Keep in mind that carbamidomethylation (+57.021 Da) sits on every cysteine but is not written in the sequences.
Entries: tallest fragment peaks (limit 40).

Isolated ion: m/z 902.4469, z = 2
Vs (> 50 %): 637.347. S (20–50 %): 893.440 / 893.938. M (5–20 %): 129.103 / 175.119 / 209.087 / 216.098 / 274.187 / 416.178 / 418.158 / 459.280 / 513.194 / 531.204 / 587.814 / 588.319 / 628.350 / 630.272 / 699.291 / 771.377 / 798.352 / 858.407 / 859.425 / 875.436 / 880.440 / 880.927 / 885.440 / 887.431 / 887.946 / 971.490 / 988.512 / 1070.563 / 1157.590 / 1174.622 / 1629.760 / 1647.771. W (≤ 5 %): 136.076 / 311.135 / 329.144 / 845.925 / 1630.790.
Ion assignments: 175.119 [y_1], 459.280 [y_3], 588.319 [y_4], 875.436 [y_7], 988.512 [y_8], 1174.622 [y_10], 587.814 [y_10^2], 637.347 [y_11^2], 845.925 [y_15^2], 329.144 [b_3], 416.178 [b_4], 531.204 [b_5], 630.272 [b_6], 1629.760 [b_15], 771.377 [y_6-NH3], 858.407 [y_7-NH3], 971.490 [y_8-NH3], 1070.563 [y_9-NH3], 1157.590 [y_10-NH3], 628.350 [y_11-H2O^2], 311.135 [b_3-H2O], 513.194 [b_5-H2O], 699.291 [b_7-H2O], 798.352 [b_8-H2O], 893.440 [parent-H2O^2], 893.938 [parent-NH3^2], 216.098 [int(TN)], 418.158 [int(TNSD)]
Call: (+42.01)-ATNSDVSVLSAEEQRR, probability 99%
PTMs: acetylation on the N-terminus | Chemical formula: C72H122N24O30 | Monoisotopic mass: 1802.8759 Da | Mass error: +1.9 ppm | Intensity explained: 84% | Bonds covered: 10 of 15 | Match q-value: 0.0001 | Organism: Toxoplasma gondii | Neutral mass: 1802.879 Da | Order not fixed by the main ion series: T2-N3, S7-V8, S10-E12, Q14-R15

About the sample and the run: The sample was taken from Toxoplasma gondii GT1. The study characterises Daughter Cell Scaffold proteins (DCS1, DCS2, PP2A-B2/DCS3) needed for cytokinetic abscission in Toxoplasma gondii tachyzoites. HA-tagged auxin-degradable strains and the parental Tir1 strain were used in anti-HA co-immunoprecipitations, with input and bound fractions analysed by mass spectrometry to find interacting partners. Digestion: trypsin. Measurements were performed with Q Exactive as the instrument.